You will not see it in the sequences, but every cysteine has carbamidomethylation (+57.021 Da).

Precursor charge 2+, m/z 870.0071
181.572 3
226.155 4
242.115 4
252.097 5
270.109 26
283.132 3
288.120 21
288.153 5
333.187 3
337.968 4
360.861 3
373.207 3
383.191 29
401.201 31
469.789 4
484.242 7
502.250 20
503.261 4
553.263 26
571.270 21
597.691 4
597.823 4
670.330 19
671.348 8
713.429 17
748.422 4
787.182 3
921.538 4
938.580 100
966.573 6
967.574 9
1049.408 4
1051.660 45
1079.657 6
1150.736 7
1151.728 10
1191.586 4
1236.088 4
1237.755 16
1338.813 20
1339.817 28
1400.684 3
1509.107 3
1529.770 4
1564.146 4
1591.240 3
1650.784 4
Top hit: (fo)-GTTITSVLPKPALVASR
Probability: 0.80
Also possible: something else, 0.20
Observed mass: 1738.000 Da
Annotation: 938.580: y9; 1051.660: y10; 401.201: b4; 383.191: b4-H2O; 1339.817: y13 isotope; 270.109: b3-H2O; 571.270: b6-H2O; 288.120: b3; 502.250: b5; 1338.813: y13; 670.330: b7-H2O; 713.429: y7; 1237.755: y12; 484.242: b5-H2O; 1150.736: y11; 288.153: int TSV; 921.538: y9-NH3; 469.789: y9²⁺; 226.155: int PK; 373.207: a4; 333.187: y3

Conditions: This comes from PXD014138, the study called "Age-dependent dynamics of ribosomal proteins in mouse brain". The sample originates from Mus musculus. Recorded for this sample: strain: CD-1 IGS. The digestion used trypsin. Acquisition instrument: Orbitrap Fusion.